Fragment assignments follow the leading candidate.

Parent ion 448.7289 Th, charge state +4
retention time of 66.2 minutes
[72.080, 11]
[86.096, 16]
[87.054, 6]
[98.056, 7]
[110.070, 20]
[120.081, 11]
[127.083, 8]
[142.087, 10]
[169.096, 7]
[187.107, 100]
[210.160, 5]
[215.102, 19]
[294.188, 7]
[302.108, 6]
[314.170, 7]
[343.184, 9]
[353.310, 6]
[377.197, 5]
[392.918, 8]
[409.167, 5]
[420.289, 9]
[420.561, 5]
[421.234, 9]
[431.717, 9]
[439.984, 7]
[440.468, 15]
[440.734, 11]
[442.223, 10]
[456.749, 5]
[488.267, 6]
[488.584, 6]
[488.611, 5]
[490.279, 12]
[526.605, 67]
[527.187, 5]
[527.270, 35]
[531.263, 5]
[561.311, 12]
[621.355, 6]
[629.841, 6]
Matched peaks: y3 +AMR at 377.197; y4 +L at 490.279; y5++ +H at 314.170; y10++ at 561.311; y11++ +H at 629.841; y13+++ +GF at 488.267; y14+++ +D at 526.605; b2 +DV at 215.102; a2 at 187.107; imm. V at 72.080; imm. L/I at 86.096; imm. N at 87.054; imm. H at 110.070; imm. F at 120.081
Top hit: DVDGFHPLNIGHLAMR
Est. probability: 90%
Theoretical neutral mass: 1790.8886 Da
Mass error: -1.2 ppm
Bonds covered: 7 of 15
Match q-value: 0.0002
Measured neutral mass: 1790.886 Da
Order not fixed by the main ion series: D1-V2, G4-F5, P7-G11, A14-R16

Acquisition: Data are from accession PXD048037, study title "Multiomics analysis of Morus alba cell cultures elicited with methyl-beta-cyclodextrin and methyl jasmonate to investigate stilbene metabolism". The sample material stems from Morus alba. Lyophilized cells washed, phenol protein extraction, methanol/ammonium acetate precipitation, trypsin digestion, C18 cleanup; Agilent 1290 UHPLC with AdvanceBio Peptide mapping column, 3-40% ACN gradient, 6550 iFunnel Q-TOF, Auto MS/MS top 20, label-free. Digestion of the proteins employed trypsin. Recorded with CID fragmentation (instrument: 6550 iFunnel Q-TOF LC/MS).